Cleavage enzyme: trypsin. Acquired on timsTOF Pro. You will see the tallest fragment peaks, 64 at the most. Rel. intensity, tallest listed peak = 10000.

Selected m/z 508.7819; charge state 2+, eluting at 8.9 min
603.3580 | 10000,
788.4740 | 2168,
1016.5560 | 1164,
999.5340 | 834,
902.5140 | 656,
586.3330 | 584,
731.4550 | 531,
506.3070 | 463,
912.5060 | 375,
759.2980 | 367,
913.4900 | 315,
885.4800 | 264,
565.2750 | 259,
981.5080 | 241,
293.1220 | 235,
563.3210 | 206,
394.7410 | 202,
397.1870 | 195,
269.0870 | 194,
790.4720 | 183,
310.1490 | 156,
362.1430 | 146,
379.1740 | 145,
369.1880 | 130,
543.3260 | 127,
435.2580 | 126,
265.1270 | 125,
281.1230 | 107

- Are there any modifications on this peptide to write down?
  Modifications to report: none.

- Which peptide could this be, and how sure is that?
  NNGKPALFR
Estimated confidence: secure
Also possible: nothing close

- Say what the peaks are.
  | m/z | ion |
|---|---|
| 603.36 | y5 |
| 788.47 | y7 |
| 1016.56 | p |
| 902.51 | y8 |
| 586.33 | y5-NH3 |
| 731.46 | y6 |
| 506.31 | y4 |
| 565.28 | b6-NH3 |
| 394.74 | y7^2 |
| 269.09 | b3-NH3 |

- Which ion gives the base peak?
  The ion y5 gives the peak at m/z 603.3580; it corresponds to the last 5 residues (PALFR), charge 1+.